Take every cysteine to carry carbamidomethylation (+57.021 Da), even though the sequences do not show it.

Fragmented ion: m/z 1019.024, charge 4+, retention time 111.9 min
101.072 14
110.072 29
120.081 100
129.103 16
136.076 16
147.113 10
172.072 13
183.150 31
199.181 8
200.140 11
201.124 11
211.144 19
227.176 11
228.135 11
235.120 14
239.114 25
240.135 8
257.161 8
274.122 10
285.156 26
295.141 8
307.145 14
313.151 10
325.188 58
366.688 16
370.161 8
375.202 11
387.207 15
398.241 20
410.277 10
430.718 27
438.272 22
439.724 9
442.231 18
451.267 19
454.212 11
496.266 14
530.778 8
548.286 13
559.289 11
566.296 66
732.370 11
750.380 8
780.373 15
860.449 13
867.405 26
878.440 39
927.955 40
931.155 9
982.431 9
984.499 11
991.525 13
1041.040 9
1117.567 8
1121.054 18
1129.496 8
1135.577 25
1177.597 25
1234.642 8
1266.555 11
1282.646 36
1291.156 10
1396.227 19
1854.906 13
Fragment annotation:
imm(Q): 101.072
imm(H): 110.072
imm(F): 120.081
y_1-H2O: 129.103
y_1: 147.113
internal PL-CO: 183.150
internal IL-CO: 199.181
internal LN-CO: 200.140
internal LS: 201.124
internal PL: 211.144
internal IL: 227.176
internal LN: 228.135
internal PH: 235.120
b_2: 239.114
internal LC: 274.122
internal PSQ-H2O: 295.141
y_2: 307.145
internal PSQ: 313.151
internal PLN: 325.188
b_7-H2O 2+: 366.688
internal ILC: 387.207
b_8-H2O 2+: 430.718
internal PLNI: 438.272
b_8 2+: 439.724
b_4: 451.267
y_3: 454.212
b_9 2+: 496.266
b_10-H2O 2+: 530.778
b_5-H2O: 548.286
b_11-H2O 2+: 559.289
b_5: 566.296
b_7-H2O: 732.370
b_7: 750.380
y_6: 780.373
y_7: 867.405
b_8: 878.440
y_15 2+: 927.955
y_23 3+: 931.155
y_8: 982.431
y_16 2+: 984.499
b_9: 991.525
y_17 2+: 1041.040
b_11-H2O: 1117.567
y_18 2+: 1121.054
y_9: 1129.496
b_11: 1135.577
y_19 2+: 1177.597
y_10: 1266.555
b_12: 1282.646
y_21 2+: 1291.156
y_23 2+: 1396.227
y_15: 1854.906
Shortlist: {"HTLVDPSQLSGFPLNILCLLPHLIQHFDSPTQFCK": 0.99}
Modifications: only the fixed ones; Molecular formula: C186H286N48O51S2; Theoretical neutral mass: 4072.0703 Da; Bond coverage: 22 of 34; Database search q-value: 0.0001; Organism: Homo sapiens; Measured neutral mass: 4072.067 Da; Order not shown by the fragments: H1-T2, L3-V4, P6-S7, S10-G11, P13-L14, N15-I16, P21-Q25, P30-Q32

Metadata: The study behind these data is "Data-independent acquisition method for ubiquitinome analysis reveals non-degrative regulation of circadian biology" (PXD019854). The sample was taken from Homo sapiens. Lysis in SDC buffer, reduction/alkylation, trypsin/LysC digestion; basic reversed-phase fractionation into 96 fractions concatenated into pools; K-ε-GG antibody diGly enrichment; nanoLC (50 cm C18) on Q Exactive HF-X, DDA Top12 HCD for library. Recorded for this sample: strain: U2OS; material: cells; treatment: MG132 (proteasome inhibitor); dose: 10 µM; time: 4 h; medium: DMEM with 10% fetal bovine serum; extract: diGly (K-ε-GG) antibody enrichment; fraction: pool P1. Cleavage enzyme: trypsin. Fragmentation mode: HCD.